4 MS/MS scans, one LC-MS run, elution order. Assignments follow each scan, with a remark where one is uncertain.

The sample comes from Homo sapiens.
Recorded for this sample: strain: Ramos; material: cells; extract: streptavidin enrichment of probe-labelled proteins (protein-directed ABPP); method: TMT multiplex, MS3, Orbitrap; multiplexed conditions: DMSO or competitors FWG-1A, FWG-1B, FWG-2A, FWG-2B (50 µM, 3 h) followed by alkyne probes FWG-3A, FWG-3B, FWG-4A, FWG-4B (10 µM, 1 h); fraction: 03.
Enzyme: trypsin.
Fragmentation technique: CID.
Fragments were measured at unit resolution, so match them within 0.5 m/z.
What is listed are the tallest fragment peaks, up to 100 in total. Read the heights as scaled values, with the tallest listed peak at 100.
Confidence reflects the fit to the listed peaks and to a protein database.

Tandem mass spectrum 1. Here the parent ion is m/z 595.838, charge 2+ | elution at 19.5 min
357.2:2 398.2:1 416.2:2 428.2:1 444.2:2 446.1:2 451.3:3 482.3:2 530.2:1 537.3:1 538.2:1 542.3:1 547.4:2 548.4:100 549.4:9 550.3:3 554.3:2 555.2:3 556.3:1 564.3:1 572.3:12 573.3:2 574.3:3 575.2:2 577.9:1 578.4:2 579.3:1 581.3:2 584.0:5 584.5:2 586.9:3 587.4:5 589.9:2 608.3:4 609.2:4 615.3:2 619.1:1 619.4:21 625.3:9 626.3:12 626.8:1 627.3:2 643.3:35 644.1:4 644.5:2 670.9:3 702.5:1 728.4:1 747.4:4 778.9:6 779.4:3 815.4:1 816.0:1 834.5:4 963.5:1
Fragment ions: 451.3: y1 +K(tmtpro), 548.4: y2 +P, 619.4: y3 +A, 747.4: y4 +Q, 834.5: y5 +S, 357.2: b3 +LNE, 444.2: b4 +S, 572.3: b5 +Q, 643.3: b6 +A, 554.3: b5-H2O, 555.2: b5-NH3, 625.3: b6-H2O, 626.3: b6-NH3, 586.9: p-H2O^2, 549.4: y2 isotope, 573.3: b5 isotope, 644.1: b6 isotope
Sequence: LNESQAPK(tmtpro)
Match probability: 99%
Not ruled out: none close
Bond coverage: 5 of 7

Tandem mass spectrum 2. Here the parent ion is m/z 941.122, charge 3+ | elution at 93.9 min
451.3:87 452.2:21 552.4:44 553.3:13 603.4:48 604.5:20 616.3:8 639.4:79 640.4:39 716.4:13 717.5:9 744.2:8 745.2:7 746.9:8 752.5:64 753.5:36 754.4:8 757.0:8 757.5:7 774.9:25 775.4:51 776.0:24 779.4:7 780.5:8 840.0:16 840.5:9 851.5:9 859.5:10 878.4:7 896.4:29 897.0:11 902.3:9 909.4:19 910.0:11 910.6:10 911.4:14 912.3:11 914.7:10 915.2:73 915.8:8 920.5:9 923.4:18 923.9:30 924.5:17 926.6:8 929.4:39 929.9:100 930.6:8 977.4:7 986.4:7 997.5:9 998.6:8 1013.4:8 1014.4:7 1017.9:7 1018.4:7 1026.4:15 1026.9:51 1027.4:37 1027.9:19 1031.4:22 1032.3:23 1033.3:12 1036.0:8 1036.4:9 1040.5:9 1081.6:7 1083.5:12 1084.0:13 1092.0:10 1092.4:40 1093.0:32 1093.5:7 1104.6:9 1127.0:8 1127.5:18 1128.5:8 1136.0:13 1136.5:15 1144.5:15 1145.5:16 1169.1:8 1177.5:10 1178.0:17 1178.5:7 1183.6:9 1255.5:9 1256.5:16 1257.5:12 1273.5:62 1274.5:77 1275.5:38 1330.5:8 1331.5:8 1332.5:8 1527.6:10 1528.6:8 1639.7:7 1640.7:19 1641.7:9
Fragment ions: 451.3: y1 +K(tmtpro), 552.4: y2 +T, 639.4: y3 +S, 752.5: y4 +L, 851.5: y5 +V, 775.4: y12^2, 616.3: b5, 744.2: b6 +Q, 859.5: b7 +D, 1031.4: b9 +GD, 1144.5: b10 +L, 1273.5: b11 +E, 1330.5: b12 +G, 1639.7: b15 +PVI, 986.4: b18^2 +DES, 1092.4: b20^2 +VL, 1013.4: b9-H2O, 1255.5: b11-H2O, 452.2: y1 isotope, 553.3: y2 isotope, 640.4: y3 isotope, 753.5: y4 isotope, 1331.5: b12 isotope
Sequence: NEENEQDGDLEGPVIDESVLSTK(tmtpro)
Match probability: 99%
Not ruled out: none close
Bond coverage: 13 of 22

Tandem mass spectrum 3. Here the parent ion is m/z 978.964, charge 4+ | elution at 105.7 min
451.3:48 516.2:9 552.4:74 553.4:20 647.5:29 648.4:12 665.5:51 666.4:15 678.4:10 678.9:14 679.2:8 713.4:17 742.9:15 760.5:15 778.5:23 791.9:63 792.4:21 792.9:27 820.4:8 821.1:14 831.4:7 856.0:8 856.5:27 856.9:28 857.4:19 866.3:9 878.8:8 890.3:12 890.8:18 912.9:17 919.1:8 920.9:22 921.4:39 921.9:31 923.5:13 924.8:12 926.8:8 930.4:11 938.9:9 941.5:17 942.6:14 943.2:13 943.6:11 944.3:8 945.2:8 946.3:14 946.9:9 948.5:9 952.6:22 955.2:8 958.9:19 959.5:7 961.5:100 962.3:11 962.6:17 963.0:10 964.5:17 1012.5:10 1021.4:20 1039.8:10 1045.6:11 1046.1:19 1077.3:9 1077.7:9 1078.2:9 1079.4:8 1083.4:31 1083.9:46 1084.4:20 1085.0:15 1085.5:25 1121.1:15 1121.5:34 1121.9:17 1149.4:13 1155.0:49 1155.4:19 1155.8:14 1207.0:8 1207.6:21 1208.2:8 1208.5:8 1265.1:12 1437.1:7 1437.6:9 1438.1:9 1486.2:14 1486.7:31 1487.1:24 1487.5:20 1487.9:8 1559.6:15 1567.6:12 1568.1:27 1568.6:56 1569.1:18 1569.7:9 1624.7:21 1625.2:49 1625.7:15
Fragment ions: 451.3: y1 +K(tmtpro), 552.4: y2 +T, 665.5: y3 +L, 778.5: y4 +I, 941.5: y5 +Y, 948.5: b5, 678.4: b8^2 +YDE, 742.9: b9^2 +Q(deam), 792.4: b10^2 +V, 856.9: b11^2 +E, 921.4: b12^2 +E, 1021.4: b14^2 +SL, 1085.5: b15^2 +Q, 1207.6: b17^2 +DE, 1265.1: b18^2 +D, 1437.1: b21^2 +DND, 1486.7: b22^2 +V, 1568.6: b23^2 +Y, 1625.2: b24^2 +I, 647.5: y3-H2O, 760.5: y4-H2O, 930.4: b5-H2O, 553.4: y2 isotope, 648.4: y3-H2O isotope, 666.4: y3 isotope
Sequence: (tmtpro)-RQDEDYDEQ(deam)VEESLQDEDDNDVYILTK(tmtpro)
Match probability: 65%
Not ruled out: (tmtpro)-RQ(deam)DEDYDEQVEESLQDEDDNDVYILTK(tmtpro) (prob. 15%); (tmtpro)-RQDEDYDEQVEESLQ(deam)DEDDNDVYILTK(tmtpro) (prob. 10%); (tmtpro)-RQDEDYDEQVEESLQDEDDN(deam)DVYILTK(tmtpro) (prob. 5%)
Same sequence; the site is what is uncertain.

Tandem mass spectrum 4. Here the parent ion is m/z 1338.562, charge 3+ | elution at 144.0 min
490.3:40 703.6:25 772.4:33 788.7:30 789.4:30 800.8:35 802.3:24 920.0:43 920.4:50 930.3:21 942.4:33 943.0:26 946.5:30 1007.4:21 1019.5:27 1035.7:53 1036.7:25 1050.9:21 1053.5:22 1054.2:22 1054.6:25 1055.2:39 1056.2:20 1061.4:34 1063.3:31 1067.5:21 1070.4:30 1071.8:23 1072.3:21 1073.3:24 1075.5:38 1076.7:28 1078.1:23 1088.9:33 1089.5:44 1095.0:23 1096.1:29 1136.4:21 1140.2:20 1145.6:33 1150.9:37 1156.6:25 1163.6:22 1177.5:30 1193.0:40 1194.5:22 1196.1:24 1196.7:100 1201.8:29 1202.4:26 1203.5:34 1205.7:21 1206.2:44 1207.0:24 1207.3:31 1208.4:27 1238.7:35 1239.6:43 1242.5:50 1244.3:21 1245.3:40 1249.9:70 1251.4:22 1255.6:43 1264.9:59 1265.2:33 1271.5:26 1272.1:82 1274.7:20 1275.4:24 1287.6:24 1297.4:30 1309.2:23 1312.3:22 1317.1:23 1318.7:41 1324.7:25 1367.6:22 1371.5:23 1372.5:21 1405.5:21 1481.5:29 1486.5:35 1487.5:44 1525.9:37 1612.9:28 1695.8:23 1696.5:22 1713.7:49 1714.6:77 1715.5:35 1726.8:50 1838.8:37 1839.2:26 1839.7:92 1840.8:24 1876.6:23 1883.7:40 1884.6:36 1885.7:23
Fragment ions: 490.3: y4, 1371.5: y10, 1486.5: y11 +D, 1883.7: y15, 942.4: y15^2, 1007.4: y16^2 +E, 1088.9: y17^2 +Y, 1201.8: y19^2 +NL, 946.5: b7, 1075.5: b8 +E, 1238.7: b9 +Y, 1367.6: b10 +E, 1838.8: b14, 1150.9: b18^2, 1264.9: b20^2 +NL, 1255.6: b20-H2O^2, 1096.1: y18-H3PO4^2 or y8, 1713.7: y13 or y28^2, 1372.5: y10 isotope, 1884.6: y15 isotope
Sequence: (tmtpro)-LGLDAGDEYEDENLYEGLNLDDC(cam)S(ph)M(ox)YEDISR
Match probability: 55%
Not ruled out: (tmtpro)-LGLDAGDEYEDENLYEGLNLDDC(cam)SM(ox)YEDIS(ph)R (prob. 15%); (tmtpro)-LGLDAGDEYEDENLYEGLNLDDC(cam)SM(ox)Y(ph)EDISR (prob. 15%)
Same sequence; the site is what is uncertain.